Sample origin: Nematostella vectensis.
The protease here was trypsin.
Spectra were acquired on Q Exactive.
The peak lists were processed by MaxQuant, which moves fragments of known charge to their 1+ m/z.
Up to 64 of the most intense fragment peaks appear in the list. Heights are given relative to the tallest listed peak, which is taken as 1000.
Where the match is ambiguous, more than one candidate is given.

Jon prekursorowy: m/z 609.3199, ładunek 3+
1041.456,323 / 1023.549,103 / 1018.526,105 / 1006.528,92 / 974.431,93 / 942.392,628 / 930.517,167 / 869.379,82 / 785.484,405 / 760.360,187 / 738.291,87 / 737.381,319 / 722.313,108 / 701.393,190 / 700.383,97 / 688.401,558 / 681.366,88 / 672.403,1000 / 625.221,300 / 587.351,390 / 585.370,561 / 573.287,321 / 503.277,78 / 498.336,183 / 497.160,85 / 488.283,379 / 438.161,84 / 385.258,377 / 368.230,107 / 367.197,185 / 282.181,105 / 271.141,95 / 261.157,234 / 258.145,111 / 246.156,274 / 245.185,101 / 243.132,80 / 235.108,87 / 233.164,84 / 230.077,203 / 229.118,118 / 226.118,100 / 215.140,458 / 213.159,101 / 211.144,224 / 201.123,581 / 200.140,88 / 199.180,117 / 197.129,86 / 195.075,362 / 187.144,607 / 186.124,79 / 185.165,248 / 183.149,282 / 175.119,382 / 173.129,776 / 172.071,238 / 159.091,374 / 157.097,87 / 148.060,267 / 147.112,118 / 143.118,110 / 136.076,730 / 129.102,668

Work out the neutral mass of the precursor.
1824.938 Da, from (m/z − 1.00728) × 3.

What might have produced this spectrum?
  DDEHQIFGVLSSLPLR (secure, 99%)

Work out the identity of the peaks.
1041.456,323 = b9 / 1023.549,103 = ? / 1018.526,105 = ? / 1006.528,92 = ? / 974.431,93 = ? / 942.392,628 = b8 / 930.517,167 = ? / 869.379,82 = ? / 785.484,405 = y7 / 760.360,187 = ? / 738.291,87 = b6 / 737.381,319 = ? / 722.313,108 = ? / 701.393,190 = ? / 700.383,97 = ? / 688.401,558 = ? / 681.366,88 = ? / 672.403,1000 = y6 / 625.221,300 = b5 / 587.351,390 = ? / 585.370,561 = y5 / 573.287,321 = ? / 503.277,78 = ? / 498.336,183 = y4 / 497.160,85 = b4 / 488.283,379 = ? / 438.161,84 = ? / 385.258,377 = y3 / 368.230,107 = y3-NH3 / 367.197,185 = ? / 282.181,105 = ? / 271.141,95 = ? / 261.157,234 = ? / 258.145,111 = ? / 246.156,274 = ? / 245.185,101 = ? / 243.132,80 = ? / 235.108,87 = ? / 233.164,84 = ? / 230.077,203 = ? / 229.118,118 = ? / 226.118,100 = ? / 215.140,458 = ? / 213.159,101 = ? / 211.144,224 = ? / 201.123,581 = ? / 200.140,88 = ? / 199.180,117 = ? / 197.129,86 = ? / 195.075,362 = ? / 187.144,607 = ? / 186.124,79 = ? / 185.165,248 = ? / 183.149,282 = ? / 175.119,382 = y1 / 173.129,776 = ? / 172.071,238 = ? / 159.091,374 = ? / 157.097,87 = ? / 148.060,267 = ? / 147.112,118 = ? / 143.118,110 = ? / 136.076,730 = ? / 129.102,668 = ?